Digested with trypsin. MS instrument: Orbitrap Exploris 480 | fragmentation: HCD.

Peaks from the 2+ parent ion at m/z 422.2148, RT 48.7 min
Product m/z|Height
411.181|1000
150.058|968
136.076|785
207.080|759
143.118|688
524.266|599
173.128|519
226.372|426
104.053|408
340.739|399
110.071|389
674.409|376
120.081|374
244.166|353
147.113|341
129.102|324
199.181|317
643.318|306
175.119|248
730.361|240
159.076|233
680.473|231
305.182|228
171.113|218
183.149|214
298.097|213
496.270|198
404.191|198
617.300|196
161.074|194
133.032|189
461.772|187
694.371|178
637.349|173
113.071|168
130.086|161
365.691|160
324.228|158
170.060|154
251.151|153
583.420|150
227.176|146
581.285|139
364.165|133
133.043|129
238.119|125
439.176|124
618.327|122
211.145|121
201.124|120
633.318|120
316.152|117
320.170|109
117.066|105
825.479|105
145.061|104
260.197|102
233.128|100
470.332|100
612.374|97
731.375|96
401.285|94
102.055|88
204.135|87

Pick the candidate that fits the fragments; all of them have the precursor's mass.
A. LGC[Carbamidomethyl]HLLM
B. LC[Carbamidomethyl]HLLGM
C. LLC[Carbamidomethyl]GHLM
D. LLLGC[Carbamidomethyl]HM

B fits best.

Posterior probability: 0.85
Fragment ions: y1 +M = 150.058 | y2 +G = 207.080 | b3 +LC[Carbamidomethyl]H = 411.181 | b4 +L = 524.266 | b5 +L = 637.349 | b6 +G = 694.371 | a4 = 496.270 | M immonium = 104.053 | H immonium = 110.071 | C(cam) immonium = 133.043